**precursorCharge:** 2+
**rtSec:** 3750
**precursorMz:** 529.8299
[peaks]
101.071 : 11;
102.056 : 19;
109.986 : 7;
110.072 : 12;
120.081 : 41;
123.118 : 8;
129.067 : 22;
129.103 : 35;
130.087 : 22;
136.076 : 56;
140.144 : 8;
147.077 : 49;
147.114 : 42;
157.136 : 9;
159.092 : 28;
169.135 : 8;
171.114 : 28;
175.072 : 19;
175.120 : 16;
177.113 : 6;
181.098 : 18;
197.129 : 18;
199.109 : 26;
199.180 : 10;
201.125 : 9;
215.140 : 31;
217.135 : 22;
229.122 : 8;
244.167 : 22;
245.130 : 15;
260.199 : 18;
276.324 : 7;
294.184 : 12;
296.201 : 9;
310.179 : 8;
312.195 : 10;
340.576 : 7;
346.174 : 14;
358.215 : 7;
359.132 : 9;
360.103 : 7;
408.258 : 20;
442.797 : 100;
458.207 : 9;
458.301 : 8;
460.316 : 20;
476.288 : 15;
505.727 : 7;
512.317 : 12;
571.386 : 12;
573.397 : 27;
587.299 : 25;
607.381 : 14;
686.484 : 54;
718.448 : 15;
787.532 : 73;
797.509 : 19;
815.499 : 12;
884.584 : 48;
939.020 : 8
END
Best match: SSPTIISLLK, almost certain
Modified residues: none | Chemical formula: C48H87N11O15 | Error: +6.5 ppm | Explained intensity: 43% | Bonds covered: 7 of 9 | Measured neutral mass: 1057.645 Da
Annotation: y1 147.114, y2 260.199, y4 460.316, y5 573.397, y6 686.484, y7 787.532, y8 884.584, y8++ 442.797, b2 175.072, y1-H2O 129.103, y1-NH3 130.087, a2 147.077, internal-PTI-H2O 294.184, internal-PTI 312.195

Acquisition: The sample was obtained from Saccharomyces cerevisiae. The peptides come from proteins digested with trypsin. Acquired with HCD fragmentation.